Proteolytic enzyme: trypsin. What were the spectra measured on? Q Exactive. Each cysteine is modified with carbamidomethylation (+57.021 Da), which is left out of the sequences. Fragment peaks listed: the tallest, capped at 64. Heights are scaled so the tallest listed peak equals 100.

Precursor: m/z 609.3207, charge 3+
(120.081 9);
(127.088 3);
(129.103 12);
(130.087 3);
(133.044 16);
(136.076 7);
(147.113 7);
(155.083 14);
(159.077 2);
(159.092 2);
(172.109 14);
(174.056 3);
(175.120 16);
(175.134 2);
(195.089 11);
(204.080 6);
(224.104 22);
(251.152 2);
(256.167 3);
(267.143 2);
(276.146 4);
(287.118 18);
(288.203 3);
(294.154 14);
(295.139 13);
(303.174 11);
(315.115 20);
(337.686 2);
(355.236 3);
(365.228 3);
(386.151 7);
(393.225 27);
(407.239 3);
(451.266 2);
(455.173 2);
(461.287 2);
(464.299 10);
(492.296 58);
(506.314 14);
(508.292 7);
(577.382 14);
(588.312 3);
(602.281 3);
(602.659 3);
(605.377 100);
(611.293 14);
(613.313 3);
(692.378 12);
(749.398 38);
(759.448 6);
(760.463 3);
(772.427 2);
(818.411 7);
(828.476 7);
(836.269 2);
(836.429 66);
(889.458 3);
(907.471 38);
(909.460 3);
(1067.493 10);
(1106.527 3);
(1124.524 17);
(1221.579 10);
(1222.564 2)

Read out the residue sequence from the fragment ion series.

The precursor has m/z 609.3207 and charge 3+, which gives a neutral mass of 1824.940 Da.

Reading the y ions from the C-terminus, with water plus a proton (19.018) as the start:
y1 175.120: +156.102 = R
y2 288.203: +113.083 = L/I
y3 451.266: +163.063 = Y
y4 508.292: +57.026 = G
y6 692.378: +184.086 = perhaps P + S (order unknown)
y7 749.398: +57.020 = G
y8 836.429: +87.031 = S
y9 907.471: +71.042 = A
y10 1067.493: +160.022 = C(+57.02)
y11 1124.524: +57.031 = G
y12 1221.579: +97.055 = P
From the final y ion to the full peptide (MH+): 604.37 = unidentified residues

b ladder, read from the N-terminal end, beginning with a proton (1.007):
b2 195.089: +194.082 = perhaps G + H (order unknown)
b3 294.154: +99.065 = V
b4 393.225: +99.071 = V
b5 492.296: +99.071 = V
b6 605.377: +113.081 = L/I
b8 759.448: +154.071 = perhaps G + P (order unknown)

What the steps support is [gap 194.082]VVVLPGCASG[gap 184.086]GYLR; they leave the rest open. Mass does not tell L from I, so L stands for either.

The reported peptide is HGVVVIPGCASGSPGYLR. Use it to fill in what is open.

Gap 194.082 -> HG (194.080)
Gap 184.086 -> SP (184.085)
The peptide's calculated mass is 1824.930 Da.

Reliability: very high, 99%
Fragment ions:
127.09 int(PG-CO)
133.04 Imm-C(cam)
136.08 Imm-Y
155.08 int(PG)
159.08 int(AS)
175.12 y(1)
195.09 b(2)
256.17 int(GVV)
276.15 b(3)-H2O
288.20 y(2)
294.15 b(3)
303.17 y(5)++
315.12 int(PGC)
337.69 y(6)-H2O++
355.24 int(GVVV)
386.15 int(PGCA)
393.23 b(4)
451.27 y(3)
464.30 a(5)
492.30 b(5)
508.29 y(4)
577.38 a(6)
588.31 y(5)-NH3
602.28 y(12)-H2O++
605.38 b(6)
611.29 y(12)++
692.38 y(6)
749.40 y(7)
759.45 b(8)
818.41 y(8)-H2O
836.43 y(8)
889.46 y(9)-H2O
907.47 y(9)
1067.49 y(10)
1106.53 y(11)-H2O
1124.52 y(11)
1221.58 y(12)